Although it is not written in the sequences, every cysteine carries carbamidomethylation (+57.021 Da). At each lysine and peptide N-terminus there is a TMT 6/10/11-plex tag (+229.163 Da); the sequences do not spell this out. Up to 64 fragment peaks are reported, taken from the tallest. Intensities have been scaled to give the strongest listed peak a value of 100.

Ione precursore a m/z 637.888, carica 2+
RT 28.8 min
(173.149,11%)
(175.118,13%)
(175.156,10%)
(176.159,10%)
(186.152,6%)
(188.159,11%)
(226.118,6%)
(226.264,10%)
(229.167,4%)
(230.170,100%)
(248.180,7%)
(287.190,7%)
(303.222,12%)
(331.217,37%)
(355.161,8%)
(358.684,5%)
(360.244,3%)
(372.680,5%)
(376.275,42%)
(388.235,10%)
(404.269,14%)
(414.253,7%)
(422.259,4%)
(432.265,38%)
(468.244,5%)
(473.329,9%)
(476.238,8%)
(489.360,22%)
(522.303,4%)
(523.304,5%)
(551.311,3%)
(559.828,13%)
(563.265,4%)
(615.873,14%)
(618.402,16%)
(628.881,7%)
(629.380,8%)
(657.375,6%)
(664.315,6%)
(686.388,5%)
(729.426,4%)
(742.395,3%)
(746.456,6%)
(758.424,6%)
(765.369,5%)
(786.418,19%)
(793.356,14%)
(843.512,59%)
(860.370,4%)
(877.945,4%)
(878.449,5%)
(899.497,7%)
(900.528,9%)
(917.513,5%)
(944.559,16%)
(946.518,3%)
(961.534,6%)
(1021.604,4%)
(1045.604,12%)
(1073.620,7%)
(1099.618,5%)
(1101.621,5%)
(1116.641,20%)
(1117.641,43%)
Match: TTPQELK
Confidence: 98%
Modified residues: only the fixed ones | Matched intensity: 57% | Neutral mass: 1273.761 Da | Residues the ladder does not order: none
Explained peaks: {"226.12": "internal-PQ", "230.17": "cleaved tag", "303.22": "a_1", "331.22": "b_1", "355.16": "internal-PQE", "376.28": "y_1", "404.27": "a_2", "414.25": "b_2-H2O", "422.26": "y_5 2+", "432.27": "b_2", "468.24": "internal-PQEL", "489.36": "y_2", "618.40": "y_3", "628.88": "precursor-H2O 2+", "629.38": "precursor-NH3 2+", "657.38": "b_4", "729.43": "y_4-NH3", "746.46": "y_4", "758.42": "a_5", "786.42": "b_5", "843.51": "y_5", "899.50": "b_6", "944.56": "y_6"}

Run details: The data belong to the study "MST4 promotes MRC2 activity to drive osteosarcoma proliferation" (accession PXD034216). The sample derives from Homo sapiens. Experimental condition: strain: SaOS-2; material: osteosarcoma cells; tmt mix: MST4 overexpression and empty vector control, three replicates each. Proteins were cut into peptides with trypsin. Mass spectrometer: Orbitrap Fusion. Fragmentation method: HCD.